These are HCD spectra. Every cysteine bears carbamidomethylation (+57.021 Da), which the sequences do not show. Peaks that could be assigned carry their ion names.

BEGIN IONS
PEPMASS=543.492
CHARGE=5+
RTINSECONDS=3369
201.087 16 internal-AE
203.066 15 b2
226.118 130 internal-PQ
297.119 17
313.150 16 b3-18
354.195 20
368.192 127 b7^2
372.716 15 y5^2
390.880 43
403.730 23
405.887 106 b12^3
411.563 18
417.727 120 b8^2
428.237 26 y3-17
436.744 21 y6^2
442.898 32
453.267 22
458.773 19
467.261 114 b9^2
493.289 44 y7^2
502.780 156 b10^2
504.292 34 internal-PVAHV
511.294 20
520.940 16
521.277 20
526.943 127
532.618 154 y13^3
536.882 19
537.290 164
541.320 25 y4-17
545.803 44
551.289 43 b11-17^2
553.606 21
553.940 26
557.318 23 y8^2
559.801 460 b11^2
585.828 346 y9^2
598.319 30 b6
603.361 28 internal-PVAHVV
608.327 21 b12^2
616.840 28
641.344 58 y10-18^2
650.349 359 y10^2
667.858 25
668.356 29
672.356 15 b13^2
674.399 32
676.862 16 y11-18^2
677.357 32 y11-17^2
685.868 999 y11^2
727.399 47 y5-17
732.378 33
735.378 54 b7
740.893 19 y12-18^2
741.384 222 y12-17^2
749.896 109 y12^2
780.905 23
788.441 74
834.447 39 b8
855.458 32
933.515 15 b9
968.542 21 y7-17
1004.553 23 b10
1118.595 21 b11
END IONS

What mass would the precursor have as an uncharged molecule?
2712.424 Da; that is (m/z − 1.00728) times 5.

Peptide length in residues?
It contains 24 residues.

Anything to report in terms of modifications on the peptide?
No.

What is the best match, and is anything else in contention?
SDKPVAHVVANPQAEGQLQWLNRR, firm

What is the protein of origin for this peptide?
Tumor necrosis factor (TNF, P01375), residues 85 to 108.

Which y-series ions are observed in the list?
y5, y6, y7, y8, y9, y10, y11, y12 and y13.